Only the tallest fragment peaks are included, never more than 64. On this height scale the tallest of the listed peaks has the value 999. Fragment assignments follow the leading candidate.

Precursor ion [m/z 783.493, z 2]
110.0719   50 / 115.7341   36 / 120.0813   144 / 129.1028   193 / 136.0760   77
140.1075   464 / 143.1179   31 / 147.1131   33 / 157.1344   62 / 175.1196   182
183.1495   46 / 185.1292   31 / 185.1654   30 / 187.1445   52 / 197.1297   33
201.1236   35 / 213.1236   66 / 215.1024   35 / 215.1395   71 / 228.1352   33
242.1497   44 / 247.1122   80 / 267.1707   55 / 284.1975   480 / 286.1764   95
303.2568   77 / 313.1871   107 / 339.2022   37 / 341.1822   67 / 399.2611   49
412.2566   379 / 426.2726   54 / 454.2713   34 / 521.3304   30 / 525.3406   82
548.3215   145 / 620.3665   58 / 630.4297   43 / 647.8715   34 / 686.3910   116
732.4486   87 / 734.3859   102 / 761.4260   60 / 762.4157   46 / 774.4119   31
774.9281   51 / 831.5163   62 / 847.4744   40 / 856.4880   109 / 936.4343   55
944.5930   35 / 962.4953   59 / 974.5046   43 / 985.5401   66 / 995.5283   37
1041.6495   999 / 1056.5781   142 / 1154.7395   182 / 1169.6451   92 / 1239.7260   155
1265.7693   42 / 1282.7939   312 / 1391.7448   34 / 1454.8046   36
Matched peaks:
1041.65 → y8
284.20 → b2
412.26 → b3
1282.79 → y10
175.12 → y1
1154.74 → y9
548.32 → y4
313.19 → int. K[+56.0262]Q
732.45 → y5
525.34 → b4
136.08 → immonium Y
831.52 → y6
267.17 → b2-17
426.27 → int. K[+56.0262]QL
242.15 → int. QL
1265.77 → y10-17
339.20 → int. QLP
944.59 → y7
521.33 → y8^2
Sequences that fit: {"VK[+56.0262]QLPLVK[+56.0262]PYLR": "90%"}
PTMs: propionylation on K2 and propionylation on K8; Molecular formula: C76H128N18O17; Calculated mass: 1564.9705 Da; Share of listed intensity explained: 51%; Cleavages seen: 8 of 11; Order taken from the database: V1-K2, P9-L11

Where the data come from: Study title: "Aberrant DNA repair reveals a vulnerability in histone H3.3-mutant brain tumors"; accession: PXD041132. The sample was taken from Homo sapiens. Sample conditions: strain: U2OS; material: cells (histone gel bands from total extract). Enzyme used for proteolysis: trypsin. The measurements used Q Exactive HF as the mass spectrometer and HCD for fragmentation.